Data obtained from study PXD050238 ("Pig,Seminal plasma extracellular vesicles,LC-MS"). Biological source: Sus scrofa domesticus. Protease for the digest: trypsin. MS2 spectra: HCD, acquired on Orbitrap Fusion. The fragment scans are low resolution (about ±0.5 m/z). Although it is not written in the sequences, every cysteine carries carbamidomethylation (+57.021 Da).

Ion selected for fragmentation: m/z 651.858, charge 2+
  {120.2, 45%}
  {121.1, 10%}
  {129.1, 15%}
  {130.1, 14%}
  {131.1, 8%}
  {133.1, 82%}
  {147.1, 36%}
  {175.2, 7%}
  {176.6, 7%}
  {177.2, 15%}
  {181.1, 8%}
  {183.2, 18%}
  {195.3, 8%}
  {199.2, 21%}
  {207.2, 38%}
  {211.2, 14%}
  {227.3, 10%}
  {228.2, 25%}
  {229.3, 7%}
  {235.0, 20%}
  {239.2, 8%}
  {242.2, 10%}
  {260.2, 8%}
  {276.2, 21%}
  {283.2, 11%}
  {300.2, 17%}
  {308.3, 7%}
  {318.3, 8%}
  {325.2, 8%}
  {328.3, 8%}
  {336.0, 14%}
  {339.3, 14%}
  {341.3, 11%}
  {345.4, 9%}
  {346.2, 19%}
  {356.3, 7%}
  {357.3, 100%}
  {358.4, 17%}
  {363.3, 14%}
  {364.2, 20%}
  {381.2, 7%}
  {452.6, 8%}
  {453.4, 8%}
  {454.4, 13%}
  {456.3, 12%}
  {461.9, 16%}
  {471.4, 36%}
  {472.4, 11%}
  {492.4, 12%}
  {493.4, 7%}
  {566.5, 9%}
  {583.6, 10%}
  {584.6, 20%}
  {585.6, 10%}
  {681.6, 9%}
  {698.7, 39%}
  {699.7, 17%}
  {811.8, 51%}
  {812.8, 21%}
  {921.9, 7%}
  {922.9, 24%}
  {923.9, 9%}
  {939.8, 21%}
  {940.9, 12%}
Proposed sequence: (+42.01)-SSFQLNLNPLK 99%
Modified residues: acetylation on the N-terminus; Formula: C59H95N15O18; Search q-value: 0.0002; Species: Sus scrofa; Measured neutral mass: 1301.701 Da; Order taken from the database: S1-F3
Assignments: imm F at 120.2; y1+ at 147.1; b2-H2O+ at 199.2; y2+ at 260.2; b3-H2O+ at 346.2; y3+ at 357.3; y3+ iso1 at 358.4; b3+ at 364.2; y4-NH3+ at 454.4; y4+ at 471.4; y4+ iso1 at 472.4; b4+ at 492.4; y5+ at 584.6; y5+ iso1 at 585.6; y6-NH3+ at 681.6; y6+ at 698.7; y6+ iso1 at 699.7; y7+ at 811.8; y7+ iso1 at 812.8; y8+ at 939.8; y8+ iso1 at 940.9